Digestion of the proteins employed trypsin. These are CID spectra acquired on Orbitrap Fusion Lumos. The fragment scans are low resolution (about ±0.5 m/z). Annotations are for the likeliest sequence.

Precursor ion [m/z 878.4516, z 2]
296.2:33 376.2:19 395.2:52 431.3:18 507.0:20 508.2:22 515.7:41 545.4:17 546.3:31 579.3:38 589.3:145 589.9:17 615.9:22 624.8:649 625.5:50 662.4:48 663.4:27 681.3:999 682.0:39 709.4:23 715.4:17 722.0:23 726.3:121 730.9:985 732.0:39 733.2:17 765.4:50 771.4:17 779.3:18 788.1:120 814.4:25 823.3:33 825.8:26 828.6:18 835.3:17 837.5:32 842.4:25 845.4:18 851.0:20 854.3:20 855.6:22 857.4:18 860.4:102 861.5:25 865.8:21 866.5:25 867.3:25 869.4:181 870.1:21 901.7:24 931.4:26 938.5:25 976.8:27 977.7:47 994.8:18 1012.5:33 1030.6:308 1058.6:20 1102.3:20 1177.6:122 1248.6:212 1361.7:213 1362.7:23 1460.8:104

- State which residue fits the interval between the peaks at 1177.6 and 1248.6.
  That is a gap of 71.0, so it matches alanine (A) (residue mass 71.0).

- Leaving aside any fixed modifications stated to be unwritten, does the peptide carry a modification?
  Yes, the peptide has a TMT 6/10/11-plex tag on the N-terminus.

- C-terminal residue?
  The residue is tyrosine (Y).

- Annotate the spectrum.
  y2 296.2; y3 395.2; y4 508.2; y5 579.3; y6-NH3 709.4; b4 715.4; y6 726.3; precursor-H2O 2+ 869.4; b6 931.4; b7-H2O 1012.5; b7 1030.6; b8 1177.6; b9 1248.6; b10 1361.7; b10 M+1 1362.7; b11 1460.8

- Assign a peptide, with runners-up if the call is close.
  - (tmt)-QLDEDTVFALVNY, 99%

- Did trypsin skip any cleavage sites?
  No.

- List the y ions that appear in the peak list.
  y2, y3, y4, y5 and y6.

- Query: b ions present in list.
  b4, b6, b7, b8, b9, b10 and b11.

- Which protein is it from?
  Alpha-1-antiproteinase (Serpina1, P17475), residues 193 to 205; number of other genes with the same peptide: 1.